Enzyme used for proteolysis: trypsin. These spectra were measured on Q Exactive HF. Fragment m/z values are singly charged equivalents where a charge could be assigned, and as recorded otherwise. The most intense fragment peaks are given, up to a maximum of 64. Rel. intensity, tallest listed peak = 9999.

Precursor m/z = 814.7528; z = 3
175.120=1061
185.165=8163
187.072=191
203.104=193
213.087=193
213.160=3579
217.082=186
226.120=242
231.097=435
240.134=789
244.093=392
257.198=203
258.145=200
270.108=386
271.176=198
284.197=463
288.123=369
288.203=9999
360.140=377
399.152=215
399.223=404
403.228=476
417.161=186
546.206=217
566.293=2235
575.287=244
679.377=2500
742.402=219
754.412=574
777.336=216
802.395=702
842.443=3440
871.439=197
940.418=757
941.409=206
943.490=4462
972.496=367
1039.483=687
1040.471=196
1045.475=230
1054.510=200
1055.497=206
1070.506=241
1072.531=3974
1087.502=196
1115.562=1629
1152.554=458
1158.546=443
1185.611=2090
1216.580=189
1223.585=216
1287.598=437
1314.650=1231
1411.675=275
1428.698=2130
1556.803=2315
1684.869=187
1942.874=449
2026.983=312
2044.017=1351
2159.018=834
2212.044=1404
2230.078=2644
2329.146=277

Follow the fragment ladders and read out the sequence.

The precursor ion (m/z 814.7528, charge 3+) has a neutral mass of 2441.237 Da.

The y ions, taken from the C-terminus, build up from water plus a proton (19.018):
y1 175.120: +156.102 = R
y2 288.203: +113.083 = L/I
y3 403.228: +115.025 = D
y4 566.293: +163.065 = Y
y5 679.377: +113.084 = L/I
y6 842.443: +163.066 = Y
y7 943.490: +101.047 = T
y8 1072.531: +129.041 = E
y9 1185.611: +113.080 = L/I
y10 1314.650: +129.039 = E
y11 1428.698: +114.048 = N
y12 1556.803: +128.105 = K
y(n) 2044.017: +487.214 = residues not identified by this step
y(n) 2230.078: +186.061 = possibly W, or A + D, or E + G
y(n) 2329.146: +99.068 = V
Step from the last y ion to MH+: 113.10 = L/I

From a start of one proton (1.007), the b ions read from the N-terminal end:
b2 213.160: +212.153 = possibly L/I + V
b3 284.197: +71.037 = A
b4 399.223: +115.026 = D

From these steps alone: LVAD[487.214 Da]KNELETYLYDLR. I and L are not distinguished.

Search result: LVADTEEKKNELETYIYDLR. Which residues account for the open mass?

TEEK weighs 487.228, for the gap of 487.214.
Whole peptide: calculated 2441.233 Da, measured 2441.237.

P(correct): 99%
Interpreted peaks:
y1 175.120
y2 288.203
y3 403.228
y4 566.293
y5 679.377
y6 842.443
y7 943.490
y8 1072.531
y9 1185.611
y10 1314.650
y11 1428.698
y12 1556.803
y13 1684.869
y16 2044.017
y17 2159.018
y18 2230.078
y18++ 1115.562
y19 2329.146
b2 213.160
b3 284.197
b4 399.223
y2-NH3 271.176
y8-H2O 1054.510
y8-NH3 1055.497
y11-NH3 1411.675
y16-NH3 2026.983
y18-H2O 2212.044
a2 185.165
int AD 187.072
int TE-CO 203.104
int TE-H2O 213.087
int DT 217.082
int TE 231.097
int EK-H2O 240.134
int NE 244.093
int KK 257.198
int EK 258.145
int TEE 360.140
int ADTE 417.161